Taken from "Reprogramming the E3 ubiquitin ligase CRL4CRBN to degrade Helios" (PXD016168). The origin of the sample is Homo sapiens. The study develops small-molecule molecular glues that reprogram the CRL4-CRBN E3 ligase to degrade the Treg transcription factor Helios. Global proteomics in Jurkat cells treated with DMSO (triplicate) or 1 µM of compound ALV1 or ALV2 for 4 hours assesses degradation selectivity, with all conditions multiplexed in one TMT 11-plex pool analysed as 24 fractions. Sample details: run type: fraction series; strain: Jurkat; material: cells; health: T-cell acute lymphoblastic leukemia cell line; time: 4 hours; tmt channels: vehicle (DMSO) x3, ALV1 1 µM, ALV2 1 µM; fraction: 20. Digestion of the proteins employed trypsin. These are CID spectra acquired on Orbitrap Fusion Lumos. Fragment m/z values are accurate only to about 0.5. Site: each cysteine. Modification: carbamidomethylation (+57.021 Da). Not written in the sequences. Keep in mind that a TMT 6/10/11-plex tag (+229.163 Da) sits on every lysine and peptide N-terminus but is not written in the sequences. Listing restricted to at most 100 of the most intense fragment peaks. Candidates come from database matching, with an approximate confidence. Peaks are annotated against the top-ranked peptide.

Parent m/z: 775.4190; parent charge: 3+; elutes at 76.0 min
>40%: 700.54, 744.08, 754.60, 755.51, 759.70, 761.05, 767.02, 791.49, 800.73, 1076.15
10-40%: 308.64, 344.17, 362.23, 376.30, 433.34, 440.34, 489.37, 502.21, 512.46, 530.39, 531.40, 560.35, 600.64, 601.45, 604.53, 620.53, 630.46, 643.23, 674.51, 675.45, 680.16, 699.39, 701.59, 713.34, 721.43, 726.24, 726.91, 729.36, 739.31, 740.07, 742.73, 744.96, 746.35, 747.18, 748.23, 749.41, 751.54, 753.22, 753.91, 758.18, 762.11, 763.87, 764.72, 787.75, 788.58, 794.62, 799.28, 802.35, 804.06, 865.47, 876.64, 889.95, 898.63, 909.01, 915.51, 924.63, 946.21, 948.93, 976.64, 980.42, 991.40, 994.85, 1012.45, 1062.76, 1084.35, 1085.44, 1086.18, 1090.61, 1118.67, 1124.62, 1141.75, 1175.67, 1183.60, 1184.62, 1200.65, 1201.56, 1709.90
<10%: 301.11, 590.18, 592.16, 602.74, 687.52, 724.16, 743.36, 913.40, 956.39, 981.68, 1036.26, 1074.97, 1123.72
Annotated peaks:
301.11 b1
530.39 b3
700.54 y13^2+
713.34 y6-H2O
744.08 y14^2+
753.91 b13^2+
800.73 y15^2+
915.51 y8
924.63 b7
1012.45 y19^2+
1124.62 b9
1200.65 y11
1201.56 y11 iso1
Plausible peptides:
#1 AQTPPISSLPTSPSDEVGRR (firm)
Formula: C96[13C]4H167N28[15N]O34 | Calculated mass: 2323.2335 Da | Intensity explained: 18% | Bonds covered: 8 of 19 | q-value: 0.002 | Species: Homo sapiens | Measured neutral mass: 2323.235 Da